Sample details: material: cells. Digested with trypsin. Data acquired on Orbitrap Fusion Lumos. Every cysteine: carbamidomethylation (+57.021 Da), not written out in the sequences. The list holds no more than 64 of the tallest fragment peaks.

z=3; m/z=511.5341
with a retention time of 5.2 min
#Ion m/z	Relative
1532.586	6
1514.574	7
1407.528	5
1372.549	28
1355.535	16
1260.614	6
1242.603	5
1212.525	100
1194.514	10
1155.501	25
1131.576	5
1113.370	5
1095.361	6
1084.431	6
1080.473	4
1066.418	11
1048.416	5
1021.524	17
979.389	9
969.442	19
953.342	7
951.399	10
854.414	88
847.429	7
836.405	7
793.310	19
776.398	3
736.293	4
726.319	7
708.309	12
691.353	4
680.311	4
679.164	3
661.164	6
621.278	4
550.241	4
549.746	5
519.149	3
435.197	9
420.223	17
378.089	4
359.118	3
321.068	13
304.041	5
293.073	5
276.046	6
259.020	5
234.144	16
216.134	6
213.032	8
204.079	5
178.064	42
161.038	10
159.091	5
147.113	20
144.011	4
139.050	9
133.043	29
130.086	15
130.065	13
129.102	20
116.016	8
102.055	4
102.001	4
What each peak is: 147.113 [y1 +K], 234.144 [y2 +S], 420.223 [y3 +W], 691.353 [y5 +RD], 854.414 [y6 +Y], 969.442 [y7 +D], 549.746 [y8^2 +E], 1155.501 [y9 +G], 1212.525 [y10 +G], 1372.549 [y11 +C], 321.068 [b2 +CC], 378.089 [b3 +G], 1113.370 [b9], 129.102 [y1-H2O], 130.086 [y1-NH3], 216.134 [y2-H2O], 836.405 [y6-H2O], 1080.473 [y8-H2O], 1194.514 [y10-H2O], 1355.535 [y11-NH3], 661.164 [b6-H2O], 1095.361 [b9-H2O], 133.043 [a1], 293.073 [a2], 1532.586 [prec], 359.118 [int(GGED)], 435.197 [int(DYR)], 621.278 [int(YRDW)], 102.055 [imm(E)], 159.091 [imm(W)]
Shortlist:
#1 CCGGEDYRDWSK, 99%
Modifications: only the fixed ones
Precursor mass error: -1.0 ppm
Matched intensity: 64%
Cleavages seen: 10 of 11
Order not fixed by the main ion series: R8-D9